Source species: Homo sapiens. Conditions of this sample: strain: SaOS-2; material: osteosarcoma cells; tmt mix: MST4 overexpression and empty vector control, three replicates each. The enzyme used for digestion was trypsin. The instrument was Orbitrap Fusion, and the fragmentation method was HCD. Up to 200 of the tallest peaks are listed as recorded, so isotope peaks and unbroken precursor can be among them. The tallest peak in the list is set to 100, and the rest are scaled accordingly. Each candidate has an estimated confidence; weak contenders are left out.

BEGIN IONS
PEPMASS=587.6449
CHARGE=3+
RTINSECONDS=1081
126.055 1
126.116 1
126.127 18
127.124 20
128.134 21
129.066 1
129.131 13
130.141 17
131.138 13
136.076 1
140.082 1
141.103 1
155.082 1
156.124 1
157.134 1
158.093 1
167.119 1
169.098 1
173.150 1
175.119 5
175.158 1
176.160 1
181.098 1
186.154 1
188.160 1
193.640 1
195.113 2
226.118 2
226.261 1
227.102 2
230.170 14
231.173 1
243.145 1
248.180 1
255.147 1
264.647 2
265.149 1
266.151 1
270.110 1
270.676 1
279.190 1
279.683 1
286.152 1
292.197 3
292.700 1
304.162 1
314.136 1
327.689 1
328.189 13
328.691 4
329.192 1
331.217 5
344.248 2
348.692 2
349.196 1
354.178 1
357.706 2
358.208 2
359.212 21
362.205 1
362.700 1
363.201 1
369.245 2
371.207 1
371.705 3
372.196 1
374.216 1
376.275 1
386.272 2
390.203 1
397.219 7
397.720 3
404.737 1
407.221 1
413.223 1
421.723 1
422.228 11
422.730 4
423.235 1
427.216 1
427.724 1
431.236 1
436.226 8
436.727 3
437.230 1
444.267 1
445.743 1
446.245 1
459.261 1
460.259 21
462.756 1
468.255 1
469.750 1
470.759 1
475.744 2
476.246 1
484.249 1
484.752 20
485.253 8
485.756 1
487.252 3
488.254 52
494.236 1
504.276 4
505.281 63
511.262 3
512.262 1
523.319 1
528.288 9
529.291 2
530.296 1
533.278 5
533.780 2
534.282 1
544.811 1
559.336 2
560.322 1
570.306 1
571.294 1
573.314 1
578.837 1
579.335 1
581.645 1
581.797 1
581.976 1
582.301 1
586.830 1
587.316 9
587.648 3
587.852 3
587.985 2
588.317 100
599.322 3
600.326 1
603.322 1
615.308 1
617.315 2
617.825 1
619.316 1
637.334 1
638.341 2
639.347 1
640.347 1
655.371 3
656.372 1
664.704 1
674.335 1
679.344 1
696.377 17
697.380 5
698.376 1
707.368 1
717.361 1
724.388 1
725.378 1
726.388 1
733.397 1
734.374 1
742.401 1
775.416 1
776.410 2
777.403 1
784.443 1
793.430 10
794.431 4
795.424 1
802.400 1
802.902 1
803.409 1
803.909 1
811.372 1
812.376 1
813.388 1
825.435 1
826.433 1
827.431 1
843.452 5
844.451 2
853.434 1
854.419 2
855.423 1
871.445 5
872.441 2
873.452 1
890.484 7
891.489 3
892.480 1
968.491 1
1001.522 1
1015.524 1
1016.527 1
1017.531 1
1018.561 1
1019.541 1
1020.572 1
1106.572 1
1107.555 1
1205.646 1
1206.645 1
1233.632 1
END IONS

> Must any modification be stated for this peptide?
Yes, it carries a TMT 6/10/11-plex tag on the N-terminus.

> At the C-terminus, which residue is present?
Arginine (R).

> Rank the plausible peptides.
(tmt)-RPGDSEPPPAPGAQR (prob. 99%)

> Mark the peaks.
175.119 y1
374.216 y3
431.236 y4
528.288 y5
264.647 y5++
599.322 y6
696.377 y7
348.692 y7++
793.430 y8
397.219 y8++
890.484 y9
445.743 y9++
386.272 b1
193.640 b1++
270.676 b3++
655.371 b4
328.189 b4++
742.401 b5
371.705 b5++
871.445 b6
436.226 b6++
968.491 b7
484.752 b7++
533.278 b8++
581.797 b9++
1233.632 b10
617.315 b10++
158.093 y1-NH3
286.152 y2-NH3
413.223 y4-H2O
511.262 y5-NH3
679.344 y7-NH3
776.410 y8-NH3
1001.522 y10-H2O
523.319 b3-NH3
638.341 b4-NH3
724.388 b5-H2O
725.378 b5-NH3
362.700 b5-H2O++
853.434 b6-H2O
854.419 b6-NH3
427.216 b6-H2O++
475.744 b7-H2O++
843.452 a6
1205.646 a10
581.645 prec-H2O+++
587.648 prec+++
226.118 internal-APG
266.151 internal-PPA
270.110 internal-PGD
314.136 internal-SEP
354.178 internal-PGAQ
363.201 internal-PPPA
230.170 whole tag
126.116 reporter ion
126.127 reporter ion
127.124 reporter ion
128.134 reporter ion
129.131 reporter ion
130.141 reporter ion
131.138 reporter ion
231.173 whole tag iso1
265.149 y5++ iso1
328.691 b4++ iso1
329.192 b4++ iso2
349.196 y7++ iso1
397.720 y8++ iso1
436.727 b6++ iso1
437.230 b6++ iso2
446.245 y9++ iso1
476.246 b7-H2O++ iso1
485.253 b7++ iso1
485.756 b7++ iso2
512.262 y5-NH3 iso1
529.291 y5 iso1
530.296 y5 iso2
533.780 b8++ iso1
534.282 b8++ iso2
581.976 prec-H2O+++ iso1
582.301 b9++ iso1
587.985 prec+++ iso1
600.326 y6 iso1
639.347 b4-NH3 iso1
656.372 b4 iso1
697.380 y7 iso1
726.388 b5-NH3 iso1
794.431 y8 iso1
844.451 a6 iso1
855.423 b6-NH3 iso1
872.441 b6 iso1
873.452 b6 iso2
891.489 y9 iso1
1206.645 a10 iso1

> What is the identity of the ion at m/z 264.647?
m/z 264.647 represents y5++, namely the last 5 residues (PGAQR), charge 2+.

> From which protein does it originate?
Zyxin (ZYX, Q15942), residues 40 to 54.

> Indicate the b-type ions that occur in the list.
b1, b3, b4, b5, b6, b7, b8, b9 and b10.

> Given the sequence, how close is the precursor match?
Since the calculated m/z is 587.6462, the error works out to -2.2 ppm.